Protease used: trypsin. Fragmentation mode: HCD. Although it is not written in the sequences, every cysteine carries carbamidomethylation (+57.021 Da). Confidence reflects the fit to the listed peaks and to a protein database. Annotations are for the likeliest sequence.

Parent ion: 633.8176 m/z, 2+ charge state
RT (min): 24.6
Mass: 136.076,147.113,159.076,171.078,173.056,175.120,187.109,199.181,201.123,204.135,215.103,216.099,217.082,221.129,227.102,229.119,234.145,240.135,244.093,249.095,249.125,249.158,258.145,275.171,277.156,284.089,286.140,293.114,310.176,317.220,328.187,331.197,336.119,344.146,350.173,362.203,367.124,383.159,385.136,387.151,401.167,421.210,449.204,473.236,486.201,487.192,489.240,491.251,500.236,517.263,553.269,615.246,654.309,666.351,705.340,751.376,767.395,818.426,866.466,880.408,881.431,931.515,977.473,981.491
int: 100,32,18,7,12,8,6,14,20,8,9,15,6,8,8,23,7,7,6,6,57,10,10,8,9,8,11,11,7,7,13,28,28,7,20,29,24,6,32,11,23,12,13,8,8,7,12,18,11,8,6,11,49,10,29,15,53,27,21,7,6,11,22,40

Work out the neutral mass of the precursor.
In daltons, 1265.621, from (m/z − 1.00728) × 2.

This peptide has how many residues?
Residues: 11.

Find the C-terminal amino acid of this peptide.
K = lysine.

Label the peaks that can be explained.
147.113 = y1 +K, 275.171 = y2 +Q, 362.203 = y3 +S, 491.251 = y4 +E, 654.309 = y5 +Y, 767.395 = y6 +I, 866.466 = y7 +V, 981.491 = y8 +D, 173.056 = b2 +GD, 286.140 = b3 +I, 401.167 = b4 +D, 500.236 = b5 +V, 473.236 = y4-H2O, 383.159 = b4-H2O, 258.145 = a3, 187.109 = internal DV-CO, 201.123 = internal DI-CO, 215.103 = internal DV, 216.099 = internal SQ, 217.082 = internal ES, 229.119 = internal DI, 249.158 = internal IY-CO, 277.156 = internal IY, 293.114 = internal YE, 328.187 = internal IDV, 344.146 = internal DID, 136.076 = imm. Y

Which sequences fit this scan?
GDIDVIYESQK, probability 99%

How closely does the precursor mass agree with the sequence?
m/z (calc) = 633.8142; error = +5.3 ppm.

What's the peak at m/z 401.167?
m/z 401.167: b4, the first 4 residues (GDID), charge 1+.

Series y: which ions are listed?
y1, y2, y3, y4, y5, y6, y7 and y8.